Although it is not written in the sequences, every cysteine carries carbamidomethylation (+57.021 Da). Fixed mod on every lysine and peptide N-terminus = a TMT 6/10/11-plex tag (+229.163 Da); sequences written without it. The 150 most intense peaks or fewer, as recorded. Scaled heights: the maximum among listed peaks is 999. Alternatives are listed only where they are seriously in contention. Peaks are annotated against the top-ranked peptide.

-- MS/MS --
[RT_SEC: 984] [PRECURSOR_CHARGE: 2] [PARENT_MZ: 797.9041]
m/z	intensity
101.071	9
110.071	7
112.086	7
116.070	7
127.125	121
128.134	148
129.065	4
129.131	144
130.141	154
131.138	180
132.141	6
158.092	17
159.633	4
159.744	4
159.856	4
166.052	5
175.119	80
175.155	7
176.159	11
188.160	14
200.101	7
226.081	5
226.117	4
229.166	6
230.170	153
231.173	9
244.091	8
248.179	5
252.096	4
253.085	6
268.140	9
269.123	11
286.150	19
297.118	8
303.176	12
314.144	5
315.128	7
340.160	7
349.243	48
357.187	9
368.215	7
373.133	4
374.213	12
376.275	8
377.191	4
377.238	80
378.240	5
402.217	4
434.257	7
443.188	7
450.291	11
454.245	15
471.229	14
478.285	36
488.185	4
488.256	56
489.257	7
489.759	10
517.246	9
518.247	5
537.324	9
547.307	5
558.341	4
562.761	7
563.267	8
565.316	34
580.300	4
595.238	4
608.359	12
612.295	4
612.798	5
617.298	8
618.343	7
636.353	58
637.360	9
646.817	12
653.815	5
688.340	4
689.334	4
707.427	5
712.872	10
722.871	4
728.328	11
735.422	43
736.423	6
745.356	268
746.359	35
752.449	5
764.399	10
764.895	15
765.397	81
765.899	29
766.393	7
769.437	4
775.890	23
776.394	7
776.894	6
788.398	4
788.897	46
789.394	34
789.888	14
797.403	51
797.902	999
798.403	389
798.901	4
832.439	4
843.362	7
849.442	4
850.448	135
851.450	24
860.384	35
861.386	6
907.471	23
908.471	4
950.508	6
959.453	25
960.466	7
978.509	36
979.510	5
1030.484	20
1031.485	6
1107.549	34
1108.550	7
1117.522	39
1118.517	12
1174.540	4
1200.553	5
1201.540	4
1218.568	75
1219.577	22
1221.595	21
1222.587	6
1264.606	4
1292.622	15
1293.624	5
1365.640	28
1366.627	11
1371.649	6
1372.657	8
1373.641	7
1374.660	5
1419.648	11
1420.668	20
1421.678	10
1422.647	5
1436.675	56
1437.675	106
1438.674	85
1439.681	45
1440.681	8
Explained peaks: 175.119 y1 +R | 303.176 y2 +Q | 374.213 y3 +A | 488.256 y4 +N | 617.298 y5 +E | 688.340 y6 +A | 745.356 y7 +G | 860.384 y8 +D | 959.453 y9 +V | 1030.484 y10 +A | 1117.522 y11 +S | 1218.568 y12 +T | 377.238 b1 +F | 478.285 b2 +T | 565.316 b3 +S | 636.353 b4 +A | 735.422 b5 +V | 850.448 b6 +D | 907.471 b7 +G | 978.509 b8 +A | 1107.549 b9 +E | 1221.595 b10 +N | 1292.622 b11 +A | 158.092 y1-17 | 286.150 y2-17 | 357.187 y3-17 | 471.229 y4-17 | 728.328 y7-17 | 843.362 y8-17 | 1200.553 y12-18 | 1201.540 y12-17 | 547.307 b3-18 | 618.343 b4-18 | 832.439 b6-18 | 349.243 a1 | 450.291 a2 | 537.324 a3 | 608.359 a4 | 707.427 a5 | 950.508 a8 | 788.897 precursor-18^2 | 797.902 precursor^2 | 129.065 internal GA | 200.101 internal AQ | 226.081 internal EN-18 | 244.091 internal EN | 297.118 internal AEN-18 | 314.144 internal NAQ | 315.128 internal AEN | 373.133 internal DGAE | 443.188 internal ENAQ | 101.071 Imm-Q | 112.086 Imm-R-17 | 230.170 tag ion | 127.125 reporter ion | 128.134 reporter ion | 129.131 reporter ion | 130.141 reporter ion | 131.138 reporter ion | 132.141 reporter ion 13C | 231.173 tag ion 13C | 378.240 b1 13C | 489.257 y4 13C | 637.360 b4 13C | 736.423 b5 13C | 746.359 y7 13C | 789.394 precursor-18^2 13C | 789.888 precursor-18^2 13C2 | 798.403 precursor^2 13C | 798.901 precursor^2 13C2 | 851.450 b6 13C | 861.386 y8 13C | 908.471 b7 13C | 979.510 b8 13C | 1031.485 y10 13C | 1108.550 b9 13C | 1118.517 y11 13C | 1219.577 y12 13C | 1293.624 b11 13C
First choice: FTSAVDGAENAQR [99%]
Molecular formula: C64[13C]4H108N19[15N]O24
Calculated mass: 1593.7950 Da
Precursor mass error: -0.8 ppm
Explained intensity: 81%
Cleavages seen: 12 of 12
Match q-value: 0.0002
Source protein: CAP-Gly domain-containing linker protein 1 (CLIP1, O42184)
Measured neutral mass: 1593.794 Da
Stretches of unproven order: none

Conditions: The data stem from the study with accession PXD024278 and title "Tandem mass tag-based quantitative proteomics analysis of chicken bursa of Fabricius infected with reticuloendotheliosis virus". The sample comes from Gallus gallus. Recorded for this sample: strain: specific-pathogen-free chicken; material: bursa of Fabricius; fraction: 5. Proteins were cut into peptides with trypsin. Instrument and fragmentation method: Q Exactive Plus, HCD.